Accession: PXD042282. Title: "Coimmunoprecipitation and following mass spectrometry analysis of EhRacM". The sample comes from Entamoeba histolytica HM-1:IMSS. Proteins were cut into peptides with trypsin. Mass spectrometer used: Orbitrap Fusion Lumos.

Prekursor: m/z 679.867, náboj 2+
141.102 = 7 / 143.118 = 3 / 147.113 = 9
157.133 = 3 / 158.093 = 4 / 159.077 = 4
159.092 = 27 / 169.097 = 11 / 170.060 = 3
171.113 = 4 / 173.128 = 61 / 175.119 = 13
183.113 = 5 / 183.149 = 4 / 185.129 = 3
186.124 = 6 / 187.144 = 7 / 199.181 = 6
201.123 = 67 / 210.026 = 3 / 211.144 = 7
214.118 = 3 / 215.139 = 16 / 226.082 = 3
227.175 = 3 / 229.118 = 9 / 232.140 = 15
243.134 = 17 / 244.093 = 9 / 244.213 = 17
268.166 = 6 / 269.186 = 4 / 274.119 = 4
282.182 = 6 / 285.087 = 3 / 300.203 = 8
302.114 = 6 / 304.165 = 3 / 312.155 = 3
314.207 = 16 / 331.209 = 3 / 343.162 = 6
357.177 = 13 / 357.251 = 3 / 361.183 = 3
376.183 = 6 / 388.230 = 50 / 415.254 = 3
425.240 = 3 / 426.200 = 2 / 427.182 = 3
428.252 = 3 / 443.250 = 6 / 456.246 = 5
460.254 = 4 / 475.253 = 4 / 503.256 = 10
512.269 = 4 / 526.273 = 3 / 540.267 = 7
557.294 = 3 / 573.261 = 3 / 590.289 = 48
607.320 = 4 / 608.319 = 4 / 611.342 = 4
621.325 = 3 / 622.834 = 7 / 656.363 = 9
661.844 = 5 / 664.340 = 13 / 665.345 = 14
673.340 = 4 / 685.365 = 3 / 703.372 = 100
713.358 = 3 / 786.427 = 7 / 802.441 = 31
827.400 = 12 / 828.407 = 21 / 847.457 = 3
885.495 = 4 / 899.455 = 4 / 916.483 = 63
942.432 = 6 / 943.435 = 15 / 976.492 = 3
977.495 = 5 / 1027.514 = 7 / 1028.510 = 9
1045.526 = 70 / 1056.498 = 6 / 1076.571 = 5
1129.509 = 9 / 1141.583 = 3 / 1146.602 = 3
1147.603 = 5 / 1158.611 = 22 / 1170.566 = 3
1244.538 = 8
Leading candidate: SLIENVLSDGVGR, 99%
Modifications: none | Monoisotopic mass: 1357.7201 Da | Share of listed intensity explained: 66% | From protein: CCR4-not transcription complex (EHI_178720, C4LUT6) | Position in protein: 447-459 | Order taken from the database: S1-L2
Annotation: {"158.093": "y1-NH3", "173.128": "a2", "175.119": "y1", "183.113": "b2-H2O", "186.124": "internal NV-CO", "199.181": "internal LI-CO", "201.123": "b2", "214.118": "internal NV", "215.139": "internal IE-CO", "226.082": "internal EN-H2O", "227.175": "internal LI", "232.140": "y2", "243.134": "internal IE", "244.093": "internal EN", "314.207": "b3", "331.209": "y3", "343.162": "internal ENV", "357.177": "internal IEN", "388.230": "y4", "415.254": "a4", "425.240": "b4-H2O", "443.250": "b4", "456.246": "internal IENV", "503.256": "y5", "540.267": "b5-NH3", "557.294": "b5", "573.261": "y6-NH3", "590.289": "y6", "656.363": "b6", "685.365": "y7-H2O", "703.372": "y7", "802.441": "y8", "899.455": "y9-NH3", "916.483": "y9", "1027.514": "y10-H2O", "1028.510": "y10-H2O isotope", "1045.526": "y10", "1141.583": "y11-NH3", "1158.611": "y11"}